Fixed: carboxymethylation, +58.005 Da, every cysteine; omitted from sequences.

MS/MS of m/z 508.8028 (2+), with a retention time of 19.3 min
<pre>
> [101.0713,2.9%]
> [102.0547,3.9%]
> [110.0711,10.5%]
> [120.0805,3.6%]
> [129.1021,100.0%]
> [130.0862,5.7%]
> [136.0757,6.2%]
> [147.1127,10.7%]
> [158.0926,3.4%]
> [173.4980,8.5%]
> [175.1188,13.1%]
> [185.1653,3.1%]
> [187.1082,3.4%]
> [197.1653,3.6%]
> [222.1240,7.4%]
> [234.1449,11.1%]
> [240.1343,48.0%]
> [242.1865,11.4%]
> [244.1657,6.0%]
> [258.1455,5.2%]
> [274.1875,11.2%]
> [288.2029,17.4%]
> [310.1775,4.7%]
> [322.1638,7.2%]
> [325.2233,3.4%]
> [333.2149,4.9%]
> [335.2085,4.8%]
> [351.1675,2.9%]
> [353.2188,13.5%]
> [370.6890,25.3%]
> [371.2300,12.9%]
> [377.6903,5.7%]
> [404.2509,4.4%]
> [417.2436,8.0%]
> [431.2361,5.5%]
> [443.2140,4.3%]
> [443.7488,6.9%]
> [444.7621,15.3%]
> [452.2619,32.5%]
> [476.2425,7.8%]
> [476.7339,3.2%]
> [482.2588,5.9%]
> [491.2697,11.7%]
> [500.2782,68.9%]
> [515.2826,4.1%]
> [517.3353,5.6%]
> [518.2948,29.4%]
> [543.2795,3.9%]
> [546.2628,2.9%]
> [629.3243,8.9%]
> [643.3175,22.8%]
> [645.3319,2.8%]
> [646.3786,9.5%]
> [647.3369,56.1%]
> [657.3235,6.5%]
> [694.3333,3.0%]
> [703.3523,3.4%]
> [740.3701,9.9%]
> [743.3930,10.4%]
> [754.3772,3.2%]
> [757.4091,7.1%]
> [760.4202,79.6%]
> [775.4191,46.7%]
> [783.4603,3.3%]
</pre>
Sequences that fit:
1. LKEELAVSK [99%]
PTMs: none
Monoisotopic mass: 1015.5914 Da
Cleavages seen: 8 of 8
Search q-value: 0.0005
Measured neutral mass: 1015.591 Da
Stretches of unproven order: none
Labelled peaks:
129.1021 y1-H2O
240.1343 int AVS-H2O
775.4191 y7
452.2619 y8^2+
353.2188 b3-H2O
371.2300 b3
242.1865 b2
234.1449 y2
147.1127 y1
646.3786 y6
757.4091 y7-H2O
443.7488 y8-NH3^2+
482.2588 b4-H2O
130.0862 y1-NH3
517.3353 y5
258.1455 int AVS
333.2149 y3
404.2509 y4
443.2140 int EELA
102.0547 immonium E
783.4603 b7

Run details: Organism of origin: Sus scrofa. Recorded for this sample: material: vocal fold; treatment: decellularized. Enzymatic digestion was performed using trypsin. MS used: Orbitrap Fusion.